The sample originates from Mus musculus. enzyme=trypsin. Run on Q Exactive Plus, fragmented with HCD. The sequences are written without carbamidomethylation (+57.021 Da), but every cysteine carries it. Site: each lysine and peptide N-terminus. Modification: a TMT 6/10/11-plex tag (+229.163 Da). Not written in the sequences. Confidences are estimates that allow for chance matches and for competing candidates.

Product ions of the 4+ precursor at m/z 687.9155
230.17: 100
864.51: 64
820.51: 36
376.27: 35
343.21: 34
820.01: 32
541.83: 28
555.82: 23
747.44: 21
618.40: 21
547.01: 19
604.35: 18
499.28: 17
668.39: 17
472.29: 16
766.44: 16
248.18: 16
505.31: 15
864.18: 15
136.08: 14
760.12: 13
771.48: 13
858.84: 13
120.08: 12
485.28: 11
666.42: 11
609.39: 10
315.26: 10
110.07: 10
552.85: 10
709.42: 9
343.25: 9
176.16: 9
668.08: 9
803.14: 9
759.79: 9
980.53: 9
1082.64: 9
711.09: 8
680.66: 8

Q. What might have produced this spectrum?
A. IEGRPGASLPPLNLKELEK
Chance of being right: 99%

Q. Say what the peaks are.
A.
mz,ion
230.17,tag ion
820.51,y10^2 isotope
376.27,y1
343.21,b4^2
820.01,y10^2
555.82,b9^2
747.44,y4
618.40,y3
547.01,y10^3
604.35,b10^2
499.28,b8^2
668.39,b4-NH3
472.29,b2
766.44,b13^2
505.31,y2
760.12,y17^3 isotope
771.48,y9^2
666.42,y7^2
609.39,y6^2
315.26,a1
552.85,y5^2
709.42,b12^2
343.25,b1
668.08,b15^3
759.79,y17^3
980.53,b8-NH3
711.09,b16^3

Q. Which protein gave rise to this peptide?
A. Pyruvate carboxylase, mitochondrial (Pc, Q05920), residues 974 to 992; number of other genes with the same peptide: 1.

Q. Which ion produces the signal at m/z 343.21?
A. m/z: 343.21 | Ion: b4^2 | Description: the first 4 residues (IEGR), charge 2+